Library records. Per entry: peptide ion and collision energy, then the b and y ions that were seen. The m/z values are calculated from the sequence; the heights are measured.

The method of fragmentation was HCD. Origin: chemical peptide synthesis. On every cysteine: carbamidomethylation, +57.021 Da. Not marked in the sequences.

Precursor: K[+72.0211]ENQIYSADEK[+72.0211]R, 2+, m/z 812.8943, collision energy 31
  175.119,43 [y1]
  330.166,44 [b2]
  375.235,30 [y2]
  444.209,24 [b3]
  504.278,29 [y3]
  527.264,3 [y8++]
  572.267,42 [b4]
  591.293,1 [y9++]
  619.305,18 [y4]
  685.352,11 [b5]
  690.342,21 [y5]
  777.374,72 [y6]
  848.415,2 [b6]
  935.447,5 [b7]
  940.437,100 [y7]
  1053.521,35 [y8]
  1181.580,3 [y9]
  1295.623,25 [y10]
  1424.665,10 [y11]

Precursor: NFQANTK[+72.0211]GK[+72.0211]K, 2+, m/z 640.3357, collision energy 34
  147.113,18 [y1]
  262.119,29 [b2]
  347.229,12 [y2]
  390.177,27 [b3]
  404.250,57 [y3]
  410.232,2 [y6++]
  461.214,6 [b4]
  575.257,2 [b5]
  604.366,28 [y4]
  705.414,29 [y5]
  819.457,54 [y6]
  890.494,100 [y7]
  1018.553,47 [y8]
  1165.621,2 [y9]

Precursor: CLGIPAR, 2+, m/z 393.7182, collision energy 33
  175.119,37 [y1]
  246.156,3 [y2]
  274.122,9 [b2]
  331.143,19 [b3]
  343.209,39 [y3]
  456.293,6 [y4]
  513.314,100 [y5]
  626.398,18 [y6]

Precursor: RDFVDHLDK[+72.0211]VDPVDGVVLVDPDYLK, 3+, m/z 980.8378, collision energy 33
  147.113,13 [y1]
  260.197,4 [y2]
  385.683,9 [b6++]
  423.260,14 [y3]
  442.225,5 [b7++]
  499.738,34 [b8++]
  518.272,7 [b4]
  538.287,6 [y4]
  599.796,64 [b9++]
  633.299,42 [b5]
  635.340,100 [y5]
  649.330,15 [b10++]
  706.844,95 [b11++]
  750.367,18 [y6]
  770.358,22 [b6]
  849.435,13 [y7]
  862.418,7 [b14++]
  883.442,12 [b7]
  890.929,19 [b15++]
  940.463,14 [b16++]
  962.519,17 [y8]
  989.997,7 [b17++]
  998.469,29 [b8]
  1061.588,25 [y9]
  1198.585,11 [b9]
  1217.678,12 [y11]
  1297.654,14 [b10]
  1332.705,19 [y12]
  1412.680,36 [b11]
  1528.826,13 [y14]
  1643.853,5 [y15]

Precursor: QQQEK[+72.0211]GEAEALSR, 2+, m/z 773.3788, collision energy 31
  175.119,100 [y1]
  257.124,32 [b2]
  262.151,19 [y2]
  375.235,11 [y3]
  385.183,7 [b3]
  446.272,20 [y4]
  486.225,2 [b8++]
  514.226,17 [b4]
  642.807,3 [b11++]
  646.352,24 [y6]
  709.350,1 [y12++]
  775.394,18 [y7]
  832.416,53 [y8]
  971.443,2 [b8]
  1032.532,28 [y9]
  1161.575,9 [y10]
  1289.633,17 [y11]

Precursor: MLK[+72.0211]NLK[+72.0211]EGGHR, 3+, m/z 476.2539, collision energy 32
  156.593,1 [y2++]
  175.119,100 [y1]
  185.103,2 [y3++]
  213.614,8 [y4++]
  280.149,3 [b4++]
  312.178,7 [y2]
  378.193,8 [y6++]
  426.221,40 [y4]
  445.248,16 [b3]
  491.757,1 [y8++]
  555.263,51 [y5]
  558.292,5 [b9++]
  559.291,9 [b4]
  591.815,19 [y9++]
  648.357,11 [y10++]
  672.375,13 [b5]
  755.379,15 [y6]
  868.464,8 [y7]
  982.506,7 [y8]
  1001.534,1 [b7]

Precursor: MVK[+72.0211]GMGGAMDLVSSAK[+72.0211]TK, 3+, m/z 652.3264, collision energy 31
  147.113,27 [y1]
  248.160,14 [y2]
  260.160,1 [y4++]
  310.151,4 [b5++]
  338.661,2 [b6++]
  347.193,8 [y6++]
  367.172,3 [b7++]
  431.232,18 [b3]
  448.277,11 [y3]
  468.211,2 [b9++]
  488.254,5 [b4]
  519.314,18 [y4]
  525.724,4 [b10++]
  576.302,1 [y10++]
  606.346,32 [y5]
  619.294,12 [b5]
  631.801,3 [b12++]
  676.316,3 [b6]
  693.378,100 [y6]
  733.337,8 [b7]
  734.363,1 [y14++]
  754.351,3 [b15++]
  792.446,34 [y7]
  804.374,37 [b8]
  905.530,9 [y8]
  935.415,7 [b9]
  1020.557,5 [y9]
  1050.442,25 [b10]
  1151.598,4 [y10]
  1163.526,10 [b11]
  1262.594,3 [b12]

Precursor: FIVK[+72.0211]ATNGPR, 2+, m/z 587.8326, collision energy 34
  175.119,7 [y1]
  261.160,36 [b2]
  272.172,3 [y2]
  329.193,6 [y3]
  360.228,3 [b3]
  408.222,8 [y7++]
  443.236,5 [y4]
  457.756,8 [y8++]
  544.284,22 [y5]
  560.344,1 [b4]
  615.321,67 [y6]
  815.437,70 [y7]
  914.505,100 [y8]
  1027.589,4 [y9]